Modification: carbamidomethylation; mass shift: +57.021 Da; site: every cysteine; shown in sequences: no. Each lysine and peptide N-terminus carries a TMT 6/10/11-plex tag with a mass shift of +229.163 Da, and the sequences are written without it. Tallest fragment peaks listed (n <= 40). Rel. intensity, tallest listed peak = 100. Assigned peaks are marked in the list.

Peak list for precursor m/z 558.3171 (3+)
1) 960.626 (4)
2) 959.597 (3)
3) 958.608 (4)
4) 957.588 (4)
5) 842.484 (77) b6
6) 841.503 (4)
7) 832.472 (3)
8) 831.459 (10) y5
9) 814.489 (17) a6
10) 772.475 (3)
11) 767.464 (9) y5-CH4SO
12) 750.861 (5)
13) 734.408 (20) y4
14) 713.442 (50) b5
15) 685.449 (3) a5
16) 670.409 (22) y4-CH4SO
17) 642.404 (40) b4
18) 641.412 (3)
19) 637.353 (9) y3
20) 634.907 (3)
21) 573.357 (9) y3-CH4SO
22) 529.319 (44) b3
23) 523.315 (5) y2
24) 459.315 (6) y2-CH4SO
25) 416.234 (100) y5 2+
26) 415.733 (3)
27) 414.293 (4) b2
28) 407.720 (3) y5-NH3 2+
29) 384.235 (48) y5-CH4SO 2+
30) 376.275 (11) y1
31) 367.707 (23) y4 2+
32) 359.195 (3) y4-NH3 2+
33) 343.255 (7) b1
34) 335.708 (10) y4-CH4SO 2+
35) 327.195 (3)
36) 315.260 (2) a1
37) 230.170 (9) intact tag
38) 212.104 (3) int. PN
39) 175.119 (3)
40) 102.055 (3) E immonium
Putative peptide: LADIAEPPNM(ox)K
How sure: 99%
Calculated mass: 1671.9271 Da; Mass error: +1.4 ppm; Backbone bonds with an ion: 10 of 10; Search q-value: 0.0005; Order taken from the database: none

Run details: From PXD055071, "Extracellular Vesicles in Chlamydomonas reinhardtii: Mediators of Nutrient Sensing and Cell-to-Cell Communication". The material is from Chlamydomonas reinhardtii. Experimental condition: material: extracellular vesicles from culture medium. Proteolytic enzyme: trypsin. The fragmentation method was HCD, and the measurements were made on Orbitrap Fusion.